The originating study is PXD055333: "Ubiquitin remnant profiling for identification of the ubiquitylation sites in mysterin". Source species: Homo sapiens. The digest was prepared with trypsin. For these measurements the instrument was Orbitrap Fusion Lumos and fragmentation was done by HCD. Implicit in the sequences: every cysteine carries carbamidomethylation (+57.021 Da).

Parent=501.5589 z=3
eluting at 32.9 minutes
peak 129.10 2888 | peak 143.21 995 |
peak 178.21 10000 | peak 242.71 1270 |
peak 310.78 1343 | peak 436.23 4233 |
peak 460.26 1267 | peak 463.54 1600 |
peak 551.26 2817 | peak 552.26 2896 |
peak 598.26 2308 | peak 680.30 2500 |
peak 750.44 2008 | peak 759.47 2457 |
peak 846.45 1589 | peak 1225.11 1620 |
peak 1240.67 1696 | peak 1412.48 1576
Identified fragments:
mz,ion
436.23,y4
551.26,y5 +D
680.30,y6 +E
Match: SDSHGPK(gg)EDGGFR, 90%
Chemical formula: C61H91N21O24
Calculated mass: 1501.6546 Da
Bond coverage: 3 of 12
Protein match: Cytoskeleton-associated protein 4 (CKAP4, Q07065)
Protein positions: 382-394
Taxon: Homo sapiens
Order taken from the database: S1-K7, G10-R13